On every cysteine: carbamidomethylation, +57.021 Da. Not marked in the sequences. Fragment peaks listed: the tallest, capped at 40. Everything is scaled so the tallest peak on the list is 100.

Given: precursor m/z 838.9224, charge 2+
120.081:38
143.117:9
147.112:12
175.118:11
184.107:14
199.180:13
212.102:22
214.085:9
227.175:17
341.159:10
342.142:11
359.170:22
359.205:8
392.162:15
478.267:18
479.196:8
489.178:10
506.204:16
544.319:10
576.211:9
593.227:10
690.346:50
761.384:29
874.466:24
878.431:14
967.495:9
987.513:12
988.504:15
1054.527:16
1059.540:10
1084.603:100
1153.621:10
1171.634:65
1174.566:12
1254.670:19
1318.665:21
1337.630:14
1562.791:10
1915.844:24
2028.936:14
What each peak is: {"imm(F)": 120.081, "y1": 147.112, "a2": 184.107, "int(LL-CO)": 199.180, "b2": 212.102, "int(LL)": 227.175, "b3-H2O": 341.159, "b3-NH3": 342.142, "b3": 359.170, "int(PFM[+15.9949])": 392.162, "y4": 478.267, "int(PFM[+15.9949]S)": 479.196, "b4-NH3": 489.178, "b4": 506.204, "b5-NH3": 576.211, "y6": 690.346, "y7": 761.384, "y8": 874.466, "y10": 1084.603, "y11-H2O": 1153.621, "y11": 1171.634, "y12-CH4SO": 1254.670, "y12": 1318.665, "y14": 1562.791}
Top candidate: NPFM[+15.9949]SPLLAPDSMLK [0.99]
PTMs: oxidation on M4; Molecular formula: C75H121N17O22S2; Calculated mass: 1675.8314 Da; Precursor error: -0.7 ppm; Share of listed intensity explained: 74%; Cleavages seen: 10 of 14; From protein: Hormone-sensitive lipase (LIPE, Q05469); Organism: Homo sapiens; Order not shown by the fragments: P6-L7, P10-D11, S12-L14

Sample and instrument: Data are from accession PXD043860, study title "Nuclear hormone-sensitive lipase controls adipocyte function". The sample derives from Homo sapiens. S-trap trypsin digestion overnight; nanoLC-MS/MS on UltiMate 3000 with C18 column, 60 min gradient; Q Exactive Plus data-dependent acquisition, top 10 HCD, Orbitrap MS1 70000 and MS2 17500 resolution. The peptides result from digestion with trypsin. Charge deconvolution was applied to those fragments whose charge was readable.